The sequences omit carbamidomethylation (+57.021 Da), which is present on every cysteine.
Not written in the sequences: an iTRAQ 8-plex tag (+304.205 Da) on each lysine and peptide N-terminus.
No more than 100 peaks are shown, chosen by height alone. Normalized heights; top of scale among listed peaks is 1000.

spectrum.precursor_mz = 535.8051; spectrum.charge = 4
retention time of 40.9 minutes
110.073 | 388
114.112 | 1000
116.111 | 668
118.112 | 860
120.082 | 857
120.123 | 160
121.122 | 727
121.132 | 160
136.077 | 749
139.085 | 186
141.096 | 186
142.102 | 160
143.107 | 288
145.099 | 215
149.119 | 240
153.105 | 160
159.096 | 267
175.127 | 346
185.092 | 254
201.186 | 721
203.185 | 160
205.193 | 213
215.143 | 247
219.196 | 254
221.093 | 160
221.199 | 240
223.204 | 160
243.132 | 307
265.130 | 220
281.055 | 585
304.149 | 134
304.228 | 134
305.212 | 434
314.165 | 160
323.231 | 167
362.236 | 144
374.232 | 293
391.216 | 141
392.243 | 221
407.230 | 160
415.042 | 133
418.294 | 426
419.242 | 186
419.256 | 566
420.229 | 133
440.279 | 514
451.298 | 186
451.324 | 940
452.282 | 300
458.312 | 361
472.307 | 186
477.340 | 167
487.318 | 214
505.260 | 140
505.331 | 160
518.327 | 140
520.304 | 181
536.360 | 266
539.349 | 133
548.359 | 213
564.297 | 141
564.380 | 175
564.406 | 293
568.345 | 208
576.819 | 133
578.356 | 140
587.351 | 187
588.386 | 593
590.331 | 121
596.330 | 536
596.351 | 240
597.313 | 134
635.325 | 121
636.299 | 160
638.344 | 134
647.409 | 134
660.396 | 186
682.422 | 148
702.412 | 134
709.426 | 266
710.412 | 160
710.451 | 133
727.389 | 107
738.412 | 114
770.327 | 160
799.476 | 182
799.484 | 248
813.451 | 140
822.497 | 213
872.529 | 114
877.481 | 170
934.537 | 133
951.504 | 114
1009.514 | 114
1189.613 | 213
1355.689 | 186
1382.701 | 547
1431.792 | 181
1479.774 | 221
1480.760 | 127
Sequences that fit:
- FSGLLEYLNPNHK [99%]
Modifications: only the fixed ones | Elemental formula: C85[13C]14H154N24[15N]2O26 | Monoisotopic mass: 2139.1938 Da | Mass error: -1.2 ppm | Explained intensity: 32% | Bonds covered: 8 of 12 | Protein match: SAM domain-containing protein (SAMD9L, A0ABI7WMZ1) | Species: Felis catus | Precursor neutral mass: 2139.191 Da
Peak identities:
- 114.11: reporter ion
- 451.32: y1
- 118.11: reporter ion
- 136.08: imm Y
- 121.12: reporter ion
- 116.11: reporter ion
- 588.39: y2
- 596.33: b3
- 305.21: intact tag
- 110.07: imm H
- 452.28: b1
- 709.43: b4
- 822.50: b5
- 568.35: a3
- 799.48: y4
- 1431.79: y9
- 120.12: reporter ion
- 702.41: y3

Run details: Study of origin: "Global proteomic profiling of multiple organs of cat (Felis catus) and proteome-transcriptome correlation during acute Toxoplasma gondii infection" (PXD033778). The material is from Felis catus. Cats were orally infected with Toxoplasma gondii PRU cysts or given PBS, and six organs were harvested on day 7 post-infection. iTRAQ 8-plex proteomics compared infected and control cats in each organ. Digested with trypsin. Analysis was carried out on TripleTOF 5600.